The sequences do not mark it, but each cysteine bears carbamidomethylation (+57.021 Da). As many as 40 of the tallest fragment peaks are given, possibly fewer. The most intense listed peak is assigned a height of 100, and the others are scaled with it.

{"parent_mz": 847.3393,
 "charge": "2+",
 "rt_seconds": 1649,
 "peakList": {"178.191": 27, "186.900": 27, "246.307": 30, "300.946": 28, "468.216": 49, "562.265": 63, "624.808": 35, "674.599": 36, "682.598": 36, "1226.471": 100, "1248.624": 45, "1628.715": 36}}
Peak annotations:
468.216,y4
1226.471,b10
Peptide call: RMDSEDVYDDPSQH
Match confidence: 60%
Next best: none
Neutral mass: 1692.664 Da

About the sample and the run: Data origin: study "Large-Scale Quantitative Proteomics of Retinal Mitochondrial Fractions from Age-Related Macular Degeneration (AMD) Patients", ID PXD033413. Sampled organism(s): Homo sapiens. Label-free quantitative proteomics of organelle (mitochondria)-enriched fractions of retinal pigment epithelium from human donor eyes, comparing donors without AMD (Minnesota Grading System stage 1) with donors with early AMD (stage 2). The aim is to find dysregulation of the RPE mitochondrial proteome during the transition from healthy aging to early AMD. Sample conditions: material: retinal pigment epithelium, organelle-enriched fraction; clinical group: early AMD (Minnesota Grading System stage 2). Proteins were digested with trypsin. Instrument of acquisition: Orbitrap Fusion Lumos.